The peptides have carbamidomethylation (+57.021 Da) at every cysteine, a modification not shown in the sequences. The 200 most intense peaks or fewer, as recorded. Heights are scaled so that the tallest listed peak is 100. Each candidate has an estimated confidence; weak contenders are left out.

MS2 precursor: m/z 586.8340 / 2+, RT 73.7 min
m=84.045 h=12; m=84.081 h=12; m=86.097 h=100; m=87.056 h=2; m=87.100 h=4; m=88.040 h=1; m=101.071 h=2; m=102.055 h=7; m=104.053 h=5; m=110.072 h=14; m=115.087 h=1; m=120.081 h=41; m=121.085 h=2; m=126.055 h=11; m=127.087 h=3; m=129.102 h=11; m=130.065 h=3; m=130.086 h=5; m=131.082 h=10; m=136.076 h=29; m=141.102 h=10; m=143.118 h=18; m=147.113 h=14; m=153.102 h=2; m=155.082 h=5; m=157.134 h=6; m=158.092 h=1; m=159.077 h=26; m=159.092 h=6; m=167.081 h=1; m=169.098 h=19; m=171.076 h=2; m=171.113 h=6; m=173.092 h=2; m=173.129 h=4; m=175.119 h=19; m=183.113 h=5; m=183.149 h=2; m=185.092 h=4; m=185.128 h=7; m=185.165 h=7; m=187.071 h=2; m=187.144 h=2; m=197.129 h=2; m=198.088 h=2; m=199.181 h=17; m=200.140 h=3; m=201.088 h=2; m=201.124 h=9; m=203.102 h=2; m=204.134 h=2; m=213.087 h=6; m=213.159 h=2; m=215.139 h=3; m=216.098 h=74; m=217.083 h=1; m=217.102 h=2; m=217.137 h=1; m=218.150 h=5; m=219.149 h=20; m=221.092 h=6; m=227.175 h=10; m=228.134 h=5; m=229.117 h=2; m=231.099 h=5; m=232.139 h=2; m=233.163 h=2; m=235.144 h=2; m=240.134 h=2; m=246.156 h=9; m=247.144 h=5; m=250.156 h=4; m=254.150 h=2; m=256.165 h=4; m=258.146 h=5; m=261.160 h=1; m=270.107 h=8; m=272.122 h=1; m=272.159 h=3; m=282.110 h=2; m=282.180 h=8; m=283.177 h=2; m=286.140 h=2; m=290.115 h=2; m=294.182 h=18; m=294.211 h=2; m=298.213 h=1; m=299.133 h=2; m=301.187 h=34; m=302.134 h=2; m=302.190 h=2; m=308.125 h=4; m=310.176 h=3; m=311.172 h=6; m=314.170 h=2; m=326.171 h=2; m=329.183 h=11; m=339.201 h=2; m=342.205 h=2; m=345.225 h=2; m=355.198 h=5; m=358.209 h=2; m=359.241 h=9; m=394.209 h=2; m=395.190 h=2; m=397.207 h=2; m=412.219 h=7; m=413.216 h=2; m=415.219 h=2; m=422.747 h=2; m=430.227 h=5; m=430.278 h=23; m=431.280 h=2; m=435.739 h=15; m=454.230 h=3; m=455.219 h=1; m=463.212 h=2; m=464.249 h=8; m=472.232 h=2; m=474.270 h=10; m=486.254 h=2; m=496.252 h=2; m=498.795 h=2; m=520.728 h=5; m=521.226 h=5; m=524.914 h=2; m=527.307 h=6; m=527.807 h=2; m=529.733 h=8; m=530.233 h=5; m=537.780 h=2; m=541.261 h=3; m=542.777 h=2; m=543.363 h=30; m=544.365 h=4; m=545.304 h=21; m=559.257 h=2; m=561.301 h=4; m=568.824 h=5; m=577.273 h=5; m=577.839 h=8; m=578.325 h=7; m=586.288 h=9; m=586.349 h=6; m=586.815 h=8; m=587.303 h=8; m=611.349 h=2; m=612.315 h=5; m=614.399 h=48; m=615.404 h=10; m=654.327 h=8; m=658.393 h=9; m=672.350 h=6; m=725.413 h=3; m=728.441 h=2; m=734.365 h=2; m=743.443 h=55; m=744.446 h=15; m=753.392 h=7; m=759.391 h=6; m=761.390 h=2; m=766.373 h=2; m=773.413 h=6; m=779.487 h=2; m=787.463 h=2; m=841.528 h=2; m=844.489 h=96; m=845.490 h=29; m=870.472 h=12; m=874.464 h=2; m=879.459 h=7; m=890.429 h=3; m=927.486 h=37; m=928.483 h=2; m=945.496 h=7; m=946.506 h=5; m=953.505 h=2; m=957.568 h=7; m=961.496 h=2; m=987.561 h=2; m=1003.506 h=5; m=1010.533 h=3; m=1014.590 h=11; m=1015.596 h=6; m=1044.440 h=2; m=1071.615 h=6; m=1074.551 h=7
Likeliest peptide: TGGLTEALALAR
Match confidence: very high
Alternative assignments: none
Mods: none; Explained intensity: 52%; Backbone bonds with an ion: 11 of 11; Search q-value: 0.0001; Observed mass: 1171.653 Da; Order taken from the database: none
Fragment matches: 84.05 imm(E-H2O) | 86.10 imm(L/I) | 87.10 imm(L/I) iso1 | 102.06 imm(E) | 131.08 a2 | 143.12 int GL-CO | 157.13 int AL-CO | 158.09 y1-NH3 | 159.08 b2 | 171.11 int GL | 173.09 int EA-CO | 175.12 y1 | 185.13 int AL | 187.14 int LT-CO | 197.13 int LT-H2O | 198.09 b3-H2O | 201.09 int EA | 203.10 int TE-CO | 213.09 int TE-H2O | 215.14 int LT | 216.10 b3 | 217.10 b3 iso1 | 228.13 int GGL | 231.10 int TE | 246.16 y2 | 254.15 int GLT-H2O | 256.17 int ALA | 272.16 int GLT | 298.21 int LAL | 301.19 a4 | 302.13 int TEA | 302.19 a4 iso1 | 311.17 b4-H2O | 314.17 int EAL | 329.18 b4 | 359.24 y3 | 412.22 b5-H2O | 415.22 int LTEA | 422.75 y8(2+) | 430.23 b5 | 430.28 y4 | 431.28 y4 iso1 | 498.80 y10-H2O(2+) | 527.31 y11-H2O(2+) | 527.81 y11-H2O(2+) iso1 | 541.26 b6-H2O | 543.36 y5 | 544.37 y5 iso1 | 578.33 parent-NH3(2+) | 614.40 y6 | 615.40 y6 iso1 | 743.44 y7 | 744.45 y7 iso1 | 844.49 y8 | 845.49 y8 iso1 | 957.57 y9 | 1014.59 y10 | 1015.60 y10 iso1 | 1071.62 y11
Probable co-eluting peptide: VFGPDLAEIGR, 2+, precursor 587.32. Ions: 232.14 y2 | 247.14 b2 | 345.23 y3 | 474.27 y4 | 545.30 y5 | 658.39 y6 | 773.41 y7 | 870.47 y8 | 927.49 y9 | 1074.55 y10

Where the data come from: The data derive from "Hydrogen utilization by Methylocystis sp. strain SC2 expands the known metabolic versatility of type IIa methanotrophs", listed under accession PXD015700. Taxonomy: Methylocystis hydrogenophila. Sample conditions: strain: SC2; material: cells. Protease: trypsin. The measurements were made on Q Exactive.